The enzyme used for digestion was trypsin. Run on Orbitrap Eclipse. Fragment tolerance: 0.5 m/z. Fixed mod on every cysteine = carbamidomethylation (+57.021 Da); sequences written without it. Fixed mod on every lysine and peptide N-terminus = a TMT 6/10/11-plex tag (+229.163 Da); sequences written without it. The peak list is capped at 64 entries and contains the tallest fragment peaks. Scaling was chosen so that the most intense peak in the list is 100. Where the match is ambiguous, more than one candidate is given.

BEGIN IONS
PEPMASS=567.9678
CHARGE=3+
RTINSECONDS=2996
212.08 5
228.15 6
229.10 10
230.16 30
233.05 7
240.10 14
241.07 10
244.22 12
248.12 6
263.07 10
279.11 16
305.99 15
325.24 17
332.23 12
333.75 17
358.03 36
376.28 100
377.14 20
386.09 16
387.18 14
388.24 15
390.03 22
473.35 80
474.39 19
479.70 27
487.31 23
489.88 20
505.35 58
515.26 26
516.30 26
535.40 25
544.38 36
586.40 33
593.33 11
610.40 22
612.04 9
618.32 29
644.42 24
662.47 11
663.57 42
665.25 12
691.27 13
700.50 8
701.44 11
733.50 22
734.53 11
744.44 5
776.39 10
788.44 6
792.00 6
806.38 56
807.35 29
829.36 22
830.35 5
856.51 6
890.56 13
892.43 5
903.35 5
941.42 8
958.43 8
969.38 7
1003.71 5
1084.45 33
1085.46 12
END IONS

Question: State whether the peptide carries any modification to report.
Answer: Nope.

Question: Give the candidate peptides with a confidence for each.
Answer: GAWFDYDLEK
Match confidence: secure, 99%

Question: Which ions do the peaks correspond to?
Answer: {"358.03": "b2", "376.28": "y1", "377.14": "y1+i", "487.31": "y2-H2O", "505.35": "y2", "516.30": "a3", "544.38": "b3", "618.32": "y3", "663.57": "b9(2+)", "691.27": "b4", "733.50": "y4", "734.53": "y4+i", "788.44": "b5-H2O", "806.38": "b5", "807.35": "b5+i", "969.38": "b6", "1084.45": "b7", "1085.46": "b7+i"}

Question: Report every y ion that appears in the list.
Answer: y1, y2, y3 and y4.

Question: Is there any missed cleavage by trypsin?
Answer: No missed cleavages.

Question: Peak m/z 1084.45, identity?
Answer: The peak at m/z 1084.45 is the ion b7, which here means the first 7 residues (GAWFDYD), charge 1+.

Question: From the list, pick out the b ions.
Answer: b2, b3, b4, b5, b6, b7 and b9.